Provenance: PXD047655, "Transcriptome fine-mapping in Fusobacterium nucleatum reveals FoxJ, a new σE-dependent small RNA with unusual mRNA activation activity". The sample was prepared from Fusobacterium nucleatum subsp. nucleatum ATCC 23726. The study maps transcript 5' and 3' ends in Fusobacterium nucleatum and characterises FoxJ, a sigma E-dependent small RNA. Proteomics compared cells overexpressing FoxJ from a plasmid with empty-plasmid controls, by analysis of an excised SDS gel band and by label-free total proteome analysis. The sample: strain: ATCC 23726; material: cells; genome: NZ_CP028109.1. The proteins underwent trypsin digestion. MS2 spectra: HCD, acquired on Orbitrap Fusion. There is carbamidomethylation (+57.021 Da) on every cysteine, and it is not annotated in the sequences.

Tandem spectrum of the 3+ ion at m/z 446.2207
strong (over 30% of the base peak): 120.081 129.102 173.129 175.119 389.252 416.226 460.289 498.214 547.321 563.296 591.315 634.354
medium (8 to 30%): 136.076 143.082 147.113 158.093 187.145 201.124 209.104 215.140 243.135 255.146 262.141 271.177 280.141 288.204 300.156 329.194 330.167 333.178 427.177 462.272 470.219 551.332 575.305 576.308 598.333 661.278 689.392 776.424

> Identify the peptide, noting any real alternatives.
SMAHAYLFSGPR
P(correct): 0.99
Not ruled out: none

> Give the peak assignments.
120.081 (imm F), 136.076 (imm Y), 158.093 (y1-17), 175.119 (y1), 255.146 (y2-17), 280.141 (AHA internal), 329.194 (y3), 416.226 (y4), 427.177 (b4), 470.219 (a5), 498.214 (b5), 563.296 (y5), 661.278 (b6)

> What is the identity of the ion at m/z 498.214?
That's b5 at m/z 498.214, in other words the first 5 residues (SMAHA), charge 1+.

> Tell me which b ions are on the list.
b4, b5 and b6.